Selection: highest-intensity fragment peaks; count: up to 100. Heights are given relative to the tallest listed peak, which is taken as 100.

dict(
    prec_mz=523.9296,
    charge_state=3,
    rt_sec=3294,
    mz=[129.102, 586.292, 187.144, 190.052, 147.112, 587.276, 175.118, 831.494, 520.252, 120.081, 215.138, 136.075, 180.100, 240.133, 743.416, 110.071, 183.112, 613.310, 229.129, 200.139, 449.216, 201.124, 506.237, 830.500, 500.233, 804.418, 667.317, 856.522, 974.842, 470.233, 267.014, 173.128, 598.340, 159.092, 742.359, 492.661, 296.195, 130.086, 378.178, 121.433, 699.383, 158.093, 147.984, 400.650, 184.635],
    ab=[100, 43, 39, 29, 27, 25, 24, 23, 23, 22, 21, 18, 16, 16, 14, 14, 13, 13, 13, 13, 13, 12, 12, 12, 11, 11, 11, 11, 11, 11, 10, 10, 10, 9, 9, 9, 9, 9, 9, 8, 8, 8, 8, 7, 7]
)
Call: AKLITDNM(ox)FAAC(cam)AK
Estimated confidence: 90%
Other contenders: none in contention
Chemical formula: C67H112N18O21S2
Intensity explained: 35%
Bonds covered: 6 of 13
Protein: Malate dehydrogenase (BATR1942_12745, A0ABM5M063)
Position in protein: 484-497
Precursor neutral mass: 1568.767 Da
Assigned peaks: immonium F (120.08), y1-H2O+ (129.10), y1-NH3+ (130.09), y1+ (147.11), b2-NH3+ (183.11), b2+ (200.14), y2-NH3+ (201.12), b3-NH3+ (296.20), y3+ (378.18), y4+ (449.22), y5+ (520.25), y6+ (667.32)

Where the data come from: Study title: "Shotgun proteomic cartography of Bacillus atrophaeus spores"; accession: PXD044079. Species sampled: Bacillus atrophaeus ATCC 9372. Sample conditions: strain: ATCC 9372; material: spores; extract: SDS-PAGE single band, trypsin digest. The digestion used trypsin. Tandem mass spectra were obtained on Q Exactive HF.